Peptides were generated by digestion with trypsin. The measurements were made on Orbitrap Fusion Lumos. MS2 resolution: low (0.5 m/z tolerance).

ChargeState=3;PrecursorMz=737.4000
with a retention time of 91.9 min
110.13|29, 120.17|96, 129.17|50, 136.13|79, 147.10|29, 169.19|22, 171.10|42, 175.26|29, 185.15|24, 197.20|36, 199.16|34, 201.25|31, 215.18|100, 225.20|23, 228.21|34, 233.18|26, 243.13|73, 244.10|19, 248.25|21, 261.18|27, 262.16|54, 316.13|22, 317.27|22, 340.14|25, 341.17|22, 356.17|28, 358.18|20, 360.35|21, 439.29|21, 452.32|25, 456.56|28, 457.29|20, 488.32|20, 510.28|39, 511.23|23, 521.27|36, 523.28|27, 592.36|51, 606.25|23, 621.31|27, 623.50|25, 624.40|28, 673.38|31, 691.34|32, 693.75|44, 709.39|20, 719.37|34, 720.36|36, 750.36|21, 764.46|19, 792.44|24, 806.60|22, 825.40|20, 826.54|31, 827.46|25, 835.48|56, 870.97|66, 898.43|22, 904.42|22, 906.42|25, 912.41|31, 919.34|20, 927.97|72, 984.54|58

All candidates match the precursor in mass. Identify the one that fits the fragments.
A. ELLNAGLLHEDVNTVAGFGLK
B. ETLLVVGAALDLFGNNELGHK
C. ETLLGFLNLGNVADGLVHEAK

Answer A: ELLNAGLLHEDVNTVAGFGLK. Matched b and y fragment ions: 18 for A, 6 for B and 3 for C.

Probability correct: 99%
Assigned peaks: 110.13 is H immonium, 120.17 is F immonium, 129.17 is y1-H2O, 147.10 is y1, 215.18 is a2, 225.20 is b2-H2O, 243.13 is b2, 261.18 is y5(2+), 356.17 is b3, 452.32 is b4-H2O, 521.27 is y5, 523.28 is b5-H2O, 592.36 is y6, 673.38 is y7-H2O, 691.34 is y7, 693.75 is y13(2+), 750.36 is y14(2+), 792.44 is y8, 835.48 is y16(2+), 870.97 is y17(2+), 906.42 is y9, 927.97 is y18(2+), 984.54 is y19(2+)